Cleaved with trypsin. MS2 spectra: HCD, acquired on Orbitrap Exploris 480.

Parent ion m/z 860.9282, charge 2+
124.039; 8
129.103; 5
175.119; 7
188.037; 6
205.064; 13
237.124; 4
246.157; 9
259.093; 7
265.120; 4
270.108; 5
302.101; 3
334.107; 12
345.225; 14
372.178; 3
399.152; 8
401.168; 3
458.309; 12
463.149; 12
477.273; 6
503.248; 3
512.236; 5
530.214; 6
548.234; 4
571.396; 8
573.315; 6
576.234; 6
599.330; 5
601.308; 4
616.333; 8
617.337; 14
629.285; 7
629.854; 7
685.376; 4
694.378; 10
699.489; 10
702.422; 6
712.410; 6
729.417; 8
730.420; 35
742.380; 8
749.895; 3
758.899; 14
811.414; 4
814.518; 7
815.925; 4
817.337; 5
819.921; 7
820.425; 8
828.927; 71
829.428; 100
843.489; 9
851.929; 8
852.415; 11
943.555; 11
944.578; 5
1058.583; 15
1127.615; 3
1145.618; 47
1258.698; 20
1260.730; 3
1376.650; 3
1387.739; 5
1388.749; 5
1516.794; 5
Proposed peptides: {"GM[Oxidation]EELSDEDKLIVAR": "confident"}
Formula: C71H121N19O28S
Monoisotopic mass: 1719.8349 Da
Matched intensity: 71%
Observed mass: 1719.842 Da
Cleavage: one end was not made by the enzyme
Order taken from the database: G1-M2
Marked peaks:
124.039; 8 ?
129.103; 5 ?
175.119; 7 y1
188.037; 6 ?
205.064; 13 b2
237.124; 4 ?
246.157; 9 y2
259.093; 7 int EE
265.120; 4 ?
270.108; 5 b3-CH4SO
302.101; 3 ?
334.107; 12 b3
345.225; 14 y3
372.178; 3 int EEL
399.152; 8 b4-CH4SO
401.168; 3 ?
458.309; 12 y4
463.149; 12 b4
477.273; 6 ?
503.248; 3 ?
512.236; 5 b5-CH4SO
530.214; 6 ?
548.234; 4 ?
571.396; 8 y5
573.315; 6 y10²⁺
576.234; 6 b5
599.330; 5 ?
601.308; 4 ?
616.333; 8 ?
617.337; 14 ?
629.285; 7 ?
629.854; 7 y11²⁺
685.376; 4 y12-H2O²⁺
694.378; 10 y12²⁺
699.489; 10 y6
702.422; 6 ?
712.410; 6 ?
729.417; 8 ?
730.420; 35 ?
742.380; 8 ?
749.895; 3 y13-H2O²⁺
758.899; 14 y13²⁺
811.414; 4 ?
814.518; 7 y7
815.925; 4 ?
817.337; 5 ?
819.921; 7 ?
820.425; 8 ?
828.927; 71 precursor-CH4SO²⁺
829.428; 100 precursor-CH4SO²⁺ isotope
843.489; 9 ?
851.929; 8 precursor-H2O²⁺
852.415; 11 precursor-NH3²⁺
943.555; 11 y8
944.578; 5 ?
1058.583; 15 y9
1127.615; 3 y10-H2O
1145.618; 47 y10
1258.698; 20 y11
1260.730; 3 ?
1376.650; 3 ?
1387.739; 5 y12
1388.749; 5 y12 isotope
1516.794; 5 y13